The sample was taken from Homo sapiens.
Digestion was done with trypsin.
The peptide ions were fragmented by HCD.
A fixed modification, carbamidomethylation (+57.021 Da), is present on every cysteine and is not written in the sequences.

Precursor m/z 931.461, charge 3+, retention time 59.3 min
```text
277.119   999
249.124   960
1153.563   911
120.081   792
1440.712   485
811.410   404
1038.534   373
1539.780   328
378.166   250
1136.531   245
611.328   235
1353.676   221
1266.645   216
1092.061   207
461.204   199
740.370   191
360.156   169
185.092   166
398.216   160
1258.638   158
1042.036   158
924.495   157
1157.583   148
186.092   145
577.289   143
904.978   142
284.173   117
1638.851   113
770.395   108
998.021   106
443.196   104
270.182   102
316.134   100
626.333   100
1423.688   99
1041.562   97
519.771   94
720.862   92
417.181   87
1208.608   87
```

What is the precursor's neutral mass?
The neutral mass is 2791.361 Da, from (m/z − 1.00728) × 3.

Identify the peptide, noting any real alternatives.
FETTMTSWGLVVSSIN[Deamidated]NIAENVNHK, 0.98

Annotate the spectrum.
277.119: b2
249.124: a2
1153.563: y10
120.081: imm(F)
1440.712: y13
811.410: y7
1038.534: y9
1539.780: y14
378.166: b3
1136.531: y10-NH3
611.328: y5
1353.676: y12
1266.645: y11
1092.061: y20^2
461.204: b4-H2O
740.370: y6
360.156: b3-H2O
398.216: y3
1258.638: y23^2
924.495: y8
1157.583: y21^2
577.289: y10^2
904.978: y17^2
284.173: y2
1638.851: y15
770.395: y14^2
998.021: y18^2
270.182: internal GLV
1423.688: y13-NH3
519.771: y9^2
720.862: y13^2

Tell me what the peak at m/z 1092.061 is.
Ion: y20^2. m/z: 1092.061. Corresponds to the last 20 residues (TSWGLVVSSINNIAENVNHK), charge 2+.

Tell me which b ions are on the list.
b2 and b3.